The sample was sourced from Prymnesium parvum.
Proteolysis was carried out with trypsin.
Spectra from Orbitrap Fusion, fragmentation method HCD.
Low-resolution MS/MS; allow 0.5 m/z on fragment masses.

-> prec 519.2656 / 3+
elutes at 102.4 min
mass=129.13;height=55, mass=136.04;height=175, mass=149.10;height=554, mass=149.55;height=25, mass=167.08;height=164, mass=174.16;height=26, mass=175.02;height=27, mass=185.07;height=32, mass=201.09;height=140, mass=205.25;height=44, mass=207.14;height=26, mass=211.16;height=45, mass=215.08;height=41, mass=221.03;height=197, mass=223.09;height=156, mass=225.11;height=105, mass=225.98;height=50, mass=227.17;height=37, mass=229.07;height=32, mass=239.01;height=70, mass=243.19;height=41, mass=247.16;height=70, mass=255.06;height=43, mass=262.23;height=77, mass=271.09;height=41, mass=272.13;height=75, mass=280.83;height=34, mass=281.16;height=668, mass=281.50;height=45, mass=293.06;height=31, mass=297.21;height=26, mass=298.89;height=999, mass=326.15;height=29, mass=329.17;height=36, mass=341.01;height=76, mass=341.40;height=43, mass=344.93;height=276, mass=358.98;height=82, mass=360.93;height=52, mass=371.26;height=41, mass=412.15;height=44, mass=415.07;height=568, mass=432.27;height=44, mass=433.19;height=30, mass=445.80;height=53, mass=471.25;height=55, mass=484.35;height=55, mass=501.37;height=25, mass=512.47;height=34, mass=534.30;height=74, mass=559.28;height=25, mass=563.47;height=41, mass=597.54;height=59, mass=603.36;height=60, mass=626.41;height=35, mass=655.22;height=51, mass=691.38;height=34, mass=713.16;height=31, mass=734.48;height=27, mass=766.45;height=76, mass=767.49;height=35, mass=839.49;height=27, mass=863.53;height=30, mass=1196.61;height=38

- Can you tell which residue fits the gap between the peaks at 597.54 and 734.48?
  The gap is 136.94, which matches histidine (H), residue mass 137.06.

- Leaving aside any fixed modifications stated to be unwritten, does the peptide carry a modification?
  No, nothing to report.

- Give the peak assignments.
  175.02 -> y1+ +R, 272.13 -> y2+ +P, 371.26 -> y3+ +V, 484.35 -> y4+ +I, 597.54 -> y5+ +I, 734.48 -> y6+ +H, 863.53 -> y7+ +E, 432.27 -> y7++, 534.30 -> y9++ +GF, 1196.61 -> y10+ +E, 713.16 -> y12++ +DI, 247.16 -> b2+ +MD, 691.38 -> b12++, 358.98 -> y6-H2O++, 229.07 -> b2-H2O+

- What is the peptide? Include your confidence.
  MDIEGFEHIIVPR
Probability correct: 99%

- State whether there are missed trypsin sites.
  It has none.

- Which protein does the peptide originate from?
  Methyltransferase FkbM domain-containing protein (AB1Y20_022140, A0AB34JG92), residues 235 to 247; number of other genes with the same peptide: 1.

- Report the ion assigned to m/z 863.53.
  Assignment for m/z 863.53: y7+, i.e. the last 7 residues (EHIIVPR), charge 1+.

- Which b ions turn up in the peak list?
  b2 and b12.